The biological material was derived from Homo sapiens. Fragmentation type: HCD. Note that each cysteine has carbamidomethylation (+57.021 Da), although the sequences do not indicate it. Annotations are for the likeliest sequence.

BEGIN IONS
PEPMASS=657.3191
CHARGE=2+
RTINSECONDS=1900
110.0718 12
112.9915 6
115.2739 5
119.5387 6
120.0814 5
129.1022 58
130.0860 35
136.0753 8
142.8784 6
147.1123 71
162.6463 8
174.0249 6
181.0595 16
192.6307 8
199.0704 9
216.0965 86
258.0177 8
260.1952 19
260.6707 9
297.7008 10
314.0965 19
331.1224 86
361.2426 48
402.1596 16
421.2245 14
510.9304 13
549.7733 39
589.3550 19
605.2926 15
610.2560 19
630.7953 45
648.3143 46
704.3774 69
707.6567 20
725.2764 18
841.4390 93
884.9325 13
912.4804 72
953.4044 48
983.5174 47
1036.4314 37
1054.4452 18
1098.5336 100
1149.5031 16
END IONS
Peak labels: Imm-H (110.0718); y1-H2O (129.1022); y1-NH3 (130.0860); y1 (147.1123); b2-NH3 (199.0704); b2 (216.0965); y2 (260.1952); b3-NH3 (314.0965); b3 (331.1224); y3 (361.2426); b4 (402.1596); y7++ (421.2245); y10++ (549.7733); y5 (589.3550); y11-NH3++ (605.2926); b6 (610.2560); precursor-H2O++ (648.3143); y6 (704.3774); b7 (725.2764); y7 (841.4390); y8 (912.4804); b9 (953.4044); y9 (983.5174); b10-H2O (1036.4314); b10 (1054.4452); y10 (1098.5336); b11-H2O (1149.5031)
Candidate: SQDAAHDLDTLK, firm
Mods: none
Molecular formula: C54H88N16O22
Theoretical neutral mass: 1312.6259 Da
Precursor error: -1.7 ppm
Intensity explained: 85%
Cleavages seen: 9 of 11
Protein: Dual specificity protein phosphatase 19 (DUSP19, Q8WTR2)
Organism: Homo sapiens
Observed mass: 1312.624 Da